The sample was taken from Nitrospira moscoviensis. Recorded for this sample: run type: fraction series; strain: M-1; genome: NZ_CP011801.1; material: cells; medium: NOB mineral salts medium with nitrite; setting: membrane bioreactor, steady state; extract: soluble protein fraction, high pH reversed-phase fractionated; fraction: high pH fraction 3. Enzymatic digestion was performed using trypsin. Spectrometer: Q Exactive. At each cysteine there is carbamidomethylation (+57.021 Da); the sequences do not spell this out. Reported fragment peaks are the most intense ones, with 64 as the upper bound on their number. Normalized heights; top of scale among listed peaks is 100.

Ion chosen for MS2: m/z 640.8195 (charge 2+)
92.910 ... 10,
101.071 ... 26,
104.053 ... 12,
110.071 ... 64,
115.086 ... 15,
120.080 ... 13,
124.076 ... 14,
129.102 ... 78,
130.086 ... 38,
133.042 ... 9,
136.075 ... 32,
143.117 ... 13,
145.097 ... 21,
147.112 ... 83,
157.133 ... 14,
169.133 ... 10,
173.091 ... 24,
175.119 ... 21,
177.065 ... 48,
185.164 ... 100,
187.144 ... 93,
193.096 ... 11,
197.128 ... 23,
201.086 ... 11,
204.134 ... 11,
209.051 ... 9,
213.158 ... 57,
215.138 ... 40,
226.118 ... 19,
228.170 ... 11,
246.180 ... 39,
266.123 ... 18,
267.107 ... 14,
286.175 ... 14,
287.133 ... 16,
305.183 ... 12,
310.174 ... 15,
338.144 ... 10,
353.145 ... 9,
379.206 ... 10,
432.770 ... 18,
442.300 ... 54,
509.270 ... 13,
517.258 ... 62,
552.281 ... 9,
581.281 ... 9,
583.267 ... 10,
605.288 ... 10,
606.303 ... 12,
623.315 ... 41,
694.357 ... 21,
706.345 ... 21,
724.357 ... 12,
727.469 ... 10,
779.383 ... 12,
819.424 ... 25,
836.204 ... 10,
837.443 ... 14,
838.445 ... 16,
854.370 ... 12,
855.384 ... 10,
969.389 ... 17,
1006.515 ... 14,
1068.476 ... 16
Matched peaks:
- y1-18, 129.102
- y1-17, 130.086
- imm C(cam), 133.042
- imm Y, 136.075
- y1, 147.112
- a2, 185.164
- b2, 213.158
- y2, 310.174
- y5, 509.270
- y6, 623.315
- y7, 694.357
- y8, 854.370
- y10, 1068.476
Rank 1: LVVDCANGAAYK
Conf.: 99%
Lower-ranked matches: nothing close
Mods: only the fixed ones | Error: +1.1 ppm | Explained intensity: 34% | Bonds covered: 7 of 11 | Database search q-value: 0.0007 | Protein's organism: Nitrospira moscoviensis | Observed mass: 1279.624 Da | Stretches of unproven order: L1-V2, V3-D4, G8-A10
Probably co-isolated: TIAEHATIPVVK/2 at m/z 639.87, with b2 215.138, y2 246.180, b3 286.175, y4 442.300, b7 724.357, y7 727.469, b8 837.443